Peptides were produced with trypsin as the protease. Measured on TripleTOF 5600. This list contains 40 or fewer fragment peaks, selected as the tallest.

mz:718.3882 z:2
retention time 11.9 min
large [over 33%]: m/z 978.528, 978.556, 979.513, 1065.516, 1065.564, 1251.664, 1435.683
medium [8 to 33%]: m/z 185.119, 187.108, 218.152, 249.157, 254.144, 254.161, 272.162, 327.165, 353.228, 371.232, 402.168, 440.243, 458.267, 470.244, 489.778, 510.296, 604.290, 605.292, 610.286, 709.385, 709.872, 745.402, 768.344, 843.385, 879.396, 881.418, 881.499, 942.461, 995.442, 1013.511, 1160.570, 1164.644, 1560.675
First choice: ALSVSPGNTVLYSK [highly likely]
PTMs: none; Precursor mass error: -7.0 ppm; Bond coverage: 5 of 13; Neutral mass: 1434.762 Da; Order taken from the database: A1-L2, P6-V10, L11-K14
Matched peaks: 272.162 b3 | 371.232 b4 | 458.267 b5 | 510.296 y4 | 709.385 prec-H2O 2+ | 978.528 y9 | 1065.564 y10 | 1164.644 y11 | 1251.664 y12